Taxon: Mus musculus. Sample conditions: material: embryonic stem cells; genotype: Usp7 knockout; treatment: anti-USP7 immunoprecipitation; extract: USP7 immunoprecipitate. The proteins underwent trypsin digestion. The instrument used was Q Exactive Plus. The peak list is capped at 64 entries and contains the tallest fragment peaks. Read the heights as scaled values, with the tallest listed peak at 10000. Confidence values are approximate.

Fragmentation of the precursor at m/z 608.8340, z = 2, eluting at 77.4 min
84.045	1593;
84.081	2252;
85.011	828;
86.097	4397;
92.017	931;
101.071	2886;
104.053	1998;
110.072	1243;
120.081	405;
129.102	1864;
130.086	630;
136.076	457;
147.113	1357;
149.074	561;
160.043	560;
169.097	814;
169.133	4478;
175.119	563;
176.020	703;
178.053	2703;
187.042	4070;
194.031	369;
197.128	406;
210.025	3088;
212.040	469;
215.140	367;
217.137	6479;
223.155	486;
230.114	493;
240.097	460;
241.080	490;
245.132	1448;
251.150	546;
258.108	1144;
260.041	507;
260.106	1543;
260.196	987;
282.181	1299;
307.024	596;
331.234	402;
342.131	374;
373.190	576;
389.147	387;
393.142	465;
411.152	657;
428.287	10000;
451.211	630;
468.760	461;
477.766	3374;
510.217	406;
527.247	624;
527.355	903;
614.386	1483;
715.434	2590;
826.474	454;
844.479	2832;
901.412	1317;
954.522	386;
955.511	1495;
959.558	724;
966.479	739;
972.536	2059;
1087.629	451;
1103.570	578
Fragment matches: 428.287 y4, 217.137 a2, 169.133 int(VP-CO), 86.097 L/I immonium, 477.766 y9-H2O^2+, 101.071 Q immonium, 844.479 y8, 715.434 y7, 84.081 K-NH3 immonium, 972.536 y9, 104.053 M immonium, 129.102 y1-H2O, 84.045 E-H2O immonium, 260.106 int(MQ), 955.511 y9-NH3, 614.386 y6, 245.132 b2, 147.113 y1, 282.181 int(PAL), 258.108 int(QE), 260.196 y2, 527.355 y5, 169.097 int(PA), 130.086 y1-NH3, 1103.570 y10, 373.190 b3, 230.114 int(QE-CO), 240.097 int(QE-H2O), 826.474 y8-H2O, 197.128 int(VP), 331.234 y3, 389.147 int(MQE), 954.522 y9-H2O
Sequence: IMQETSVPALK
Chance of being right: 99%
Lower-ranked matches: -
Modified residues: none
Theoretical neutral mass: 1215.6533 Da
Precursor error: +0.1 ppm
Backbone bonds with an ion: 10 of 10
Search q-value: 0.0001
From protein: FMR1-interacting protein NUFIP2 (Nufip2, Q5F2E7)
Location: 245-255
Organism: Mus musculus
Observed mass: 1215.653 Da
Order not fixed by the main ion series: none